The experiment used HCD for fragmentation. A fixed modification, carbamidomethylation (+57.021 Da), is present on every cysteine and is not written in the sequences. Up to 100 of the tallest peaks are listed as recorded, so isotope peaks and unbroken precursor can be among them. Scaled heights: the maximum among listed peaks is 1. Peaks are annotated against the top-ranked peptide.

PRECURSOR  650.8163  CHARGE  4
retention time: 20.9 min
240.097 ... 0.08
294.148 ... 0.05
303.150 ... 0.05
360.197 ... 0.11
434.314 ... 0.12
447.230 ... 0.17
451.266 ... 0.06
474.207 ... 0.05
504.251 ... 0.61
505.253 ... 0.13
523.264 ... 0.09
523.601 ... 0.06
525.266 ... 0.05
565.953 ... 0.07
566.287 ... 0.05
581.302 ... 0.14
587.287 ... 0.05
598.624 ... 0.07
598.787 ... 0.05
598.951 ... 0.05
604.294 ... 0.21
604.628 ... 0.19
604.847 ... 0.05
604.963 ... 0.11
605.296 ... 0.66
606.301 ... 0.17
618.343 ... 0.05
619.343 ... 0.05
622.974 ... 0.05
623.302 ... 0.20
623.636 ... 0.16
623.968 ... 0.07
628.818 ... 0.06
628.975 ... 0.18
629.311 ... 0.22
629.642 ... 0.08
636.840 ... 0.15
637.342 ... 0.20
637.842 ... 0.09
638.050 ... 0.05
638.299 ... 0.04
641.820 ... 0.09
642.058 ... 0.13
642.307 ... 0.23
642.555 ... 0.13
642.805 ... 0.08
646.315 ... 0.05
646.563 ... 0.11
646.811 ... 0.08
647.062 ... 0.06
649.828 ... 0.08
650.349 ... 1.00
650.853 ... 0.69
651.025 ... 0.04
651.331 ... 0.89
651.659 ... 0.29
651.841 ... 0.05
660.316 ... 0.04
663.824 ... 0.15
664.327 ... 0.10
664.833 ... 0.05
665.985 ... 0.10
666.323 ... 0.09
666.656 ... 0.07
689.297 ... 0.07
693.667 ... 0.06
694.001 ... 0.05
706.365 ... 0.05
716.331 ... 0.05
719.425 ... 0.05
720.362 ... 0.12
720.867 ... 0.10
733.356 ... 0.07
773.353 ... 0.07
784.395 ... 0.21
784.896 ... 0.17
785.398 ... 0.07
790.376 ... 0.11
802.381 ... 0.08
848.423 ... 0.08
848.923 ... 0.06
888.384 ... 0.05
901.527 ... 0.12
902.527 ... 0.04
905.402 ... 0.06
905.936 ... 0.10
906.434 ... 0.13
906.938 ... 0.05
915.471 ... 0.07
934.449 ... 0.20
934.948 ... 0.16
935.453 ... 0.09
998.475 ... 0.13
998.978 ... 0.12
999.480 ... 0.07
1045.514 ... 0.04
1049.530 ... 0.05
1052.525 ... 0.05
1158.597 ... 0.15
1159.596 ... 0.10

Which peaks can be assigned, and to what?
360.197: y3 +GQR, 447.230: y4 +S, 504.251: y5 +G, 605.296: y6 +T, 303.150: y6++, 733.356: y7 +Q, 790.376: y8 +G, 905.402: y9 +D, 240.097: b2 +[-17.0265]-QQ, 474.207: b4 +PH, 689.297: b6 +SQ, 802.381: b7 +I, 915.471: b8 +L, 1052.525: b9 +H, 663.824: b11++ +HH, 720.362: b12++ +L, 784.395: b13++ +Q, 523.264: b13+++, 848.423: b14++ +Q, 565.953: b14+++, 905.936: b15++ +D, 604.294: b15+++, 934.449: b16++ +G, 623.302: b16+++, 998.475: b17++ +Q, 665.985: b17+++, 587.287: y6-H2O, 294.148: y6-H2O++, 716.331: y7-NH3, 773.353: y8-NH3, 888.384: y9-NH3, 646.315: p-H2O++++, 646.563: p-NH3++++, 525.266: internal-LHHH, 505.253: y5 M+1, 523.601: b13+++ M+1, 566.287: b14+++ M+1, 604.628: b15+++ M+1, 604.963: b15+++ M+2, 606.301: y6 M+1, 623.636: b16+++ M+1, 623.968: b16+++ M+2, 646.811: p-NH3++++ M+1, 647.062: p-NH3++++ M+2, 664.327: b11++ M+1, 664.833: b11++ M+2, 666.323: b17+++ M+1, 666.656: b17+++ M+2, 720.867: b12++ M+1, 784.896: b13++ M+1, 785.398: b13++ M+2, 848.923: b14++ M+1, 906.434: b15++ M+1, 906.938: b15++ M+2, 934.948: b16++ M+1, 935.453: b16++ M+2, 998.978: b17++ M+1, 999.480: b17++ M+2

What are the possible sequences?
[-17.0265]-QQPHSQILHHHLQQDGQTGSGQR
Est. probability: 0.99

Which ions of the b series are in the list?
b2, b4, b6, b7, b8, b9, b11, b12, b13, b14, b15, b16 and b17.

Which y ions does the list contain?
y3, y4, y5, y6, y7, y8 and y9.

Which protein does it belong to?
Ubiquitin-associated protein 2-like (UBAP2L, Q14157), residues 1040 to 1062.